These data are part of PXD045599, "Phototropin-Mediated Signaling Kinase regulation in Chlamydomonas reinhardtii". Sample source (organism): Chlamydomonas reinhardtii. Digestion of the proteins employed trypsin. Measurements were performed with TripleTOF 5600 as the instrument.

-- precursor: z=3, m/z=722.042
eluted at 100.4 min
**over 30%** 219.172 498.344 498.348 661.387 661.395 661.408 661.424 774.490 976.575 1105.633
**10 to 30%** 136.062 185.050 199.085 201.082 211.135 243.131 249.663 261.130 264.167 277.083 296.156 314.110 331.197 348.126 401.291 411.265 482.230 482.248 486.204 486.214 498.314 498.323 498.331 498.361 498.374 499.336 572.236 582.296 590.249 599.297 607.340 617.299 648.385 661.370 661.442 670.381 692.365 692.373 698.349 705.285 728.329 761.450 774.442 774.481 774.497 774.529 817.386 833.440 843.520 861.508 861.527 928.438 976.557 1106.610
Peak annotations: {"401.291": "y3", "498.344": "y4", "661.408": "y5", "774.490": "y6", "861.527": "y7", "976.557": "y8", "817.386": "b8", "843.520": "y7-H2O", "482.230": "b5-H2O", "348.126": "internal AM[Oxidation]E"}
Call: EALEGVAM[Oxidation]ELEDSLYPLLR - 90%
Molecular formula: C95H154N22O33S | Share of listed intensity explained: 25% | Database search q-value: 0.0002 | Taxon: Chlamydomonas reinhardtii